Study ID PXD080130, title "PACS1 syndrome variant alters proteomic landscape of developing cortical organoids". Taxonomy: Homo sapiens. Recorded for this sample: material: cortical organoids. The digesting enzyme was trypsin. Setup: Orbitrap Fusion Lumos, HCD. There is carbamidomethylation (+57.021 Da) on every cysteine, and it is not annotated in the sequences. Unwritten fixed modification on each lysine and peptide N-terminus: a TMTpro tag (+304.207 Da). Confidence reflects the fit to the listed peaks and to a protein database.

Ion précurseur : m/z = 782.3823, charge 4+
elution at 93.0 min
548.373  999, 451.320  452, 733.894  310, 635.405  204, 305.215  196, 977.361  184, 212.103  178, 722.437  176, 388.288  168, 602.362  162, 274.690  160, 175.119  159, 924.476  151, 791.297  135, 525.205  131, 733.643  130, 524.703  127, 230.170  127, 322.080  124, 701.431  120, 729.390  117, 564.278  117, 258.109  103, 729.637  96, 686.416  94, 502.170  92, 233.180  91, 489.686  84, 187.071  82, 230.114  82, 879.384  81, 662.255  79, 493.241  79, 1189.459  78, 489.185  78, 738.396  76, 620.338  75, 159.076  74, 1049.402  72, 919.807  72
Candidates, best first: {"VQRPKEES[+79.9663]S[+79.9663]EDENEVSNILR": "60%", "something unlisted": "40%"}
Neutral mass: 3125.500 Da
Ion assignments:
y1 175.119
tag ion 305.215
y5 602.362
y6 701.431